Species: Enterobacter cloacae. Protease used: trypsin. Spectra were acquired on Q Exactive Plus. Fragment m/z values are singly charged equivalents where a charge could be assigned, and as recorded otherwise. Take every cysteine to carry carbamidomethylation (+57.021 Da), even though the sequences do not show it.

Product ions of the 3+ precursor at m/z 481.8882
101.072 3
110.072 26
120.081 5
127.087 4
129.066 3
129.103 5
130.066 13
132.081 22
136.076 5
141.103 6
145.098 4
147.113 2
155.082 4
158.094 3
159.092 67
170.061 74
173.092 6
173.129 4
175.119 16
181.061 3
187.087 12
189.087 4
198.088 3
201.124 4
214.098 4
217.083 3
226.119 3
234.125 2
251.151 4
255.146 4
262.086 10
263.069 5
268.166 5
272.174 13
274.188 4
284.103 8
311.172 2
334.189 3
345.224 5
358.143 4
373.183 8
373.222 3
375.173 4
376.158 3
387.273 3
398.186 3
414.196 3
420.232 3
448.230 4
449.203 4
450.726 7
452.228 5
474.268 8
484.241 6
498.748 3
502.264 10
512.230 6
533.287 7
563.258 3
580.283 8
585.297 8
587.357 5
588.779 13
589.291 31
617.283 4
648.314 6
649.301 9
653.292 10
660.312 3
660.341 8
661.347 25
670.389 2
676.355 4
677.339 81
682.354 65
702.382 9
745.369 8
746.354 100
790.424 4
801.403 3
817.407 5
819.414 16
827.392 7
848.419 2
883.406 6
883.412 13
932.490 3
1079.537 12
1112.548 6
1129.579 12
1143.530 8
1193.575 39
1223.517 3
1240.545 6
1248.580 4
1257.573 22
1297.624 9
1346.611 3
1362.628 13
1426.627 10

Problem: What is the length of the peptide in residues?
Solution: It has 11 residues.

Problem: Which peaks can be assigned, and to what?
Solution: imm(H) (110.072), y1-NH3 (158.094), imm(W) (159.092), y1 (175.119), y2-NH3 (255.146), y2 (272.174), b2-NH3 (284.103), y3 (373.222), internal NM(+15.99)L (375.173), b6^2 (398.186), y8^2 (498.748), y4 (502.264), internal NM(+15.99)LH (512.230), y9-H2O^2 (563.258), y5-CH4SO (585.297), y5 (649.301), y6-CH4SO (682.354), y6 (746.354), y7-CH4SO (819.414), y7 (883.412), y9-CH4SO (1079.537), y9 (1143.530), y10-CH4SO (1193.575), y10-NH3 (1240.545), y10 (1257.573)

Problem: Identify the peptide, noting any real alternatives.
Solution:
  WNM(+15.99)LHPM(+15.99)ETPR [almost certain]